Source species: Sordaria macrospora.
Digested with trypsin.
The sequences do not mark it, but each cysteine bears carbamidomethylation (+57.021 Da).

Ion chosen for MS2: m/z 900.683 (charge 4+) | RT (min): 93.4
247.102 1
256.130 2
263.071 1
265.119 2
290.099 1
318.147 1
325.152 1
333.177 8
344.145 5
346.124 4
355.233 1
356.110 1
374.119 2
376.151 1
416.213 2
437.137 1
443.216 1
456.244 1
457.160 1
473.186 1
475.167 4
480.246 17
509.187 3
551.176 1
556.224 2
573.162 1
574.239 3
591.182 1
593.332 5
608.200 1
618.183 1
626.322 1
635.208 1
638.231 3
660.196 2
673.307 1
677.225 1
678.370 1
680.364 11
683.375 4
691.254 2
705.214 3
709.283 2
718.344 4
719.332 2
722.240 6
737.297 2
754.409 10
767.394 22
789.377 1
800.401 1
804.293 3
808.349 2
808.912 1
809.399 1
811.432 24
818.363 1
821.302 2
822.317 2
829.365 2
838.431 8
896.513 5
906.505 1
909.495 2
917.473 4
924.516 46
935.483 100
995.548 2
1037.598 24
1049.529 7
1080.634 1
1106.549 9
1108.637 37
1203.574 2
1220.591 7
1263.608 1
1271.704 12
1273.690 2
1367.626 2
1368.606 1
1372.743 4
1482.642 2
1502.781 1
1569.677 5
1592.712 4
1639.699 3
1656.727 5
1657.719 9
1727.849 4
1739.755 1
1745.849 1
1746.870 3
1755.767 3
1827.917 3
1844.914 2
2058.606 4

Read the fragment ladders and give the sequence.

Precursor m/z 900.683 at 4+ works out to 3598.703 Da neutral mass.

The y ions, taken from the C-terminus, build up from water plus a proton (19.018):
y(n) 333.177: +314.159 = a gap that could be K + W
y(n) 480.246: +147.069 = F
y(n) 593.332: +113.086 = L/I
y(n) 680.364: +87.032 = S
y(n) 767.394: +87.030 = S
y(n) 838.431: +71.037 = A
y(n) 935.483: +97.052 = P
y(n) 1049.529: +114.046 = N
y(n) 1106.549: +57.020 = G
y(n) 1220.591: +114.042 = N
y(n) 1367.626: +147.035 = M(+15.99)
y(n) 1482.642: +115.016 = D
y(n) 1569.677: +87.035 = S
y(n) 1656.727: +87.050 = S
Last y ion to MH+: 1942.98 = an open gap

From the N-terminus, the b series, with one proton (1.007) as its origin:
b(n) 416.213: +415.206 = an open gap
b(n) 683.375: +267.162 = an open gap
b(n) 754.409: +71.034 = A
b(n) 811.432: +57.023 = G
b(n) 924.516: +113.084 = L/I
b(n) 1037.598: +113.082 = L/I
b(n) 1108.637: +71.039 = A
b(n) 1271.704: +163.067 = Y
b(n) 1372.743: +101.039 = T
b(n) 1745.849: +373.106 = an open gap
b(n) 1844.914: +99.065 = V

From b 1844.914, y 1656.727 and the neutral mass: 99.08 = V

Sequence with mass gaps: (415.206 Da)(267.162 Da)AGLLAYT(373.106 Da)VVSSDM[Oxidation]NGNPASSLF(314.159 Da). Read L as L or I.

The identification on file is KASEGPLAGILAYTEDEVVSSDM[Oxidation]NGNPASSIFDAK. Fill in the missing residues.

415.206 = KASE (calculated 415.207)
267.162 = GPL (calculated 267.158)
373.106 = EDE (calculated 373.112)
314.159 = DAK (calculated 314.159)
Its calculated mass is 3598.698 Da, and the precursor gives 3598.703.

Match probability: 99%
Assigned peaks:
m/z 333.177: y(3)
m/z 480.246: y(4)
m/z 593.332: y(5)
m/z 680.364: y(6)
m/z 767.394: y(7)
m/z 838.431: y(8)
m/z 935.483: y(9)
m/z 1049.529: y(10)
m/z 1106.549: y(11)
m/z 1220.591: y(12)
m/z 1367.626: y(13)
m/z 1482.642: y(14)
m/z 1569.677: y(15)
m/z 1656.727: y(16)
m/z 416.213: b(4)
m/z 683.375: b(7)
m/z 754.409: b(8)
m/z 811.432: b(9)
m/z 924.516: b(10)
m/z 1037.598: b(11)
m/z 1108.637: b(12)
m/z 1271.704: b(13)
m/z 1372.743: b(14)
m/z 808.912: b(16) 2+
m/z 1745.849: b(17)
m/z 1844.914: b(18)
m/z 917.473: y(9)-H2O
m/z 1203.574: y(12)-NH3
m/z 1592.712: y(16)-CH4SO
m/z 1639.699: y(16)-NH3
m/z 906.505: b(10)-H2O
m/z 678.370: b(14)-NH3 2+
m/z 800.401: b(16)-NH3 2+
m/z 1727.849: b(17)-H2O
m/z 1827.917: b(18)-NH3
m/z 1080.634: a(12)
m/z 256.130: int(PAS)
m/z 263.071: int(DM[Oxidation])
m/z 265.119: int(YT)
m/z 290.099: int(SSD)
m/z 344.145: int(DEV)
m/z 346.124: int(TED)
m/z 355.233: int(LAGI)
m/z 356.110: int(EDE-H2O)
m/z 374.119: int(EDE)
m/z 437.137: int(SSDM[Oxidation])
m/z 443.216: int(DEVV)
m/z 456.244: int(PASSI)
m/z 473.186: int(EDEV)
m/z 475.167: int(TEDE)
m/z 509.187: int(YTED)
m/z 1657.719: y(16) 13C